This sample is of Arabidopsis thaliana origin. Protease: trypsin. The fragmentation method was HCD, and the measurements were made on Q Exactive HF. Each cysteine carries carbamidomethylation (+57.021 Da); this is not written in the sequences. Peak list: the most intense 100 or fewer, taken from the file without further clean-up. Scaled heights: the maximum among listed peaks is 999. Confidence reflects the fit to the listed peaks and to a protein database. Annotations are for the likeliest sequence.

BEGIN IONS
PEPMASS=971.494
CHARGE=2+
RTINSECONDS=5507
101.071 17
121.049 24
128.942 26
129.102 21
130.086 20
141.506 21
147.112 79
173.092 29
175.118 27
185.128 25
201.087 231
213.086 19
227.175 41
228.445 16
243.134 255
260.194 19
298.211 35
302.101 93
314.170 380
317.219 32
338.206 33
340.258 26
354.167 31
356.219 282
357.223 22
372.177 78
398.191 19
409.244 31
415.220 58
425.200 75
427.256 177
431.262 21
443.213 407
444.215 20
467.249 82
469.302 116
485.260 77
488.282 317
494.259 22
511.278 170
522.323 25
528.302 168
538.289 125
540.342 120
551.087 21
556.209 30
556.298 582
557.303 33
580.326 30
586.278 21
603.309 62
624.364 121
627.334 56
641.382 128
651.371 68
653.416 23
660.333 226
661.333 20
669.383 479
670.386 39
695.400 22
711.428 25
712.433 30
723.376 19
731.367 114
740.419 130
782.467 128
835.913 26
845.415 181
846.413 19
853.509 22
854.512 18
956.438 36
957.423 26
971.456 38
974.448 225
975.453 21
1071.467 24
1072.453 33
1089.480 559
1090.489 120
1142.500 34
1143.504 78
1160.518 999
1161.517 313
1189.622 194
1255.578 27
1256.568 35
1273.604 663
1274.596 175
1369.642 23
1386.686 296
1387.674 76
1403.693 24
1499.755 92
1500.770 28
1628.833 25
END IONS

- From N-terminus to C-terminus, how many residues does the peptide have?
  Its length is 19 residues.

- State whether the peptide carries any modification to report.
  No, none.

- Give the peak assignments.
  129.102: y1-H2O | 130.086: y1-NH3 | 147.112: y1 | 173.092: a2 | 185.128: internal-LA | 201.087: b2 | 227.175: internal-LL | 243.134: internal-EL | 260.194: y2 | 298.211: internal-LLA | 314.170: b3 | 317.219: y3 | 338.206: internal-LEL-H2O | 340.258: internal-LLL | 354.167: internal-ELE-H2O | 356.219: internal-LEL | 357.223: internal-LEL isotope | 372.177: internal-ELE | 415.220: a4 | 425.200: b4-H2O | 431.262: y4 | 443.213: b4 | 444.215: b4 isotope | 469.302: internal-LELL | 485.260: internal-ELEL | 488.282: y5 | 528.302: a5 | 538.289: b5-H2O | 556.298: b5 | 557.303: b5 isotope | 586.278: y6-NH3 | 603.309: y6 | 641.382: a6 | 651.371: b6-H2O | 660.333: y7 | 661.333: y7 isotope | 669.383: b6 | 670.386: b6 isotope | 731.367: y8 | 782.467: b7 | 845.415: y9 | 846.413: y9 isotope | 853.509: b8 | 854.512: b8 isotope | 956.438: y10-H2O | 957.423: y10-NH3 | 974.448: y10 | 975.453: y10 isotope | 1071.467: y11-H2O | 1072.453: y11-NH3 | 1089.480: y11 | 1090.489: y11 isotope | 1142.500: y12-H2O | 1143.504: y12-NH3 | 1160.518: y12 | 1161.517: y12 isotope | 1255.578: y13-H2O | 1256.568: y13-NH3 | 1273.604: y13 | 1386.686: y14 | 1499.755: y15 | 1500.770: y15 isotope

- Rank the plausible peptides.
  AELELLLADENAGDGNGLK
How sure: 0.99